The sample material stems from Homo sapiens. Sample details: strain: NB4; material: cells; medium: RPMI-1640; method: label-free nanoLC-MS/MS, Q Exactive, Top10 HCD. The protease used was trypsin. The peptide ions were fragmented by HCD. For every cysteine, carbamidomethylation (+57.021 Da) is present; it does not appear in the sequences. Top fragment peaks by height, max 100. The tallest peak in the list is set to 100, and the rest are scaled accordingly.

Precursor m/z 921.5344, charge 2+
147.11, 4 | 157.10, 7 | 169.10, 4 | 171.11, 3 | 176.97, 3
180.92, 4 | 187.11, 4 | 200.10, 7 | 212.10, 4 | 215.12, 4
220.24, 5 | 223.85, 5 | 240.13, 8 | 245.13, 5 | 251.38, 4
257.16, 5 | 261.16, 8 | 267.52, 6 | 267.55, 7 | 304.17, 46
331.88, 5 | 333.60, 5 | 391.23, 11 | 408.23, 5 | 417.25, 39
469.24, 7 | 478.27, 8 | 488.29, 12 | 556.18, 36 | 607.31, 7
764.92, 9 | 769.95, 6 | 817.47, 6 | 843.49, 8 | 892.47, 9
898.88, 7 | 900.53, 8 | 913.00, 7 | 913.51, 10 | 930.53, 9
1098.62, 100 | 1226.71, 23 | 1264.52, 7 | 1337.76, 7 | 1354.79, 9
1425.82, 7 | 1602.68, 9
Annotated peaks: 147.11 y1 +K; 391.23 y3 +PF; 478.27 y4 +S; 607.31 y5 +E; 930.53 y8 +PLL; 1098.62 y10 +PA; 1226.71 y11 +K; 1354.79 y12 +Q; 1425.82 y13 +A; 769.95 y14(2+) +L; 843.49 y15(2+) +F; 157.10 b1 +[+43.0058]-I; 304.17 b2 +F; 417.25 b3 +L; 488.29 b4 +A; 913.51 y8-17; 1337.76 y12-17; 913.00 parent-17(2+); 169.10 PA internal; 200.10 AQ internal; 245.13 PF internal; 257.16 QK internal; 261.16 FL internal
Likeliest peptide: [+43.0058]-IFLAQKPAPLLESPFK 0.99
PTMs: carbamylation on the N-terminus; Calculated monoisotopic mass: 1841.0451 Da; Precursor error: +5.0 ppm; Share of listed intensity explained: 67%; Bonds covered: 11 of 15; Order not fixed by the main ion series: P7-A8, P9-L11, P14-F15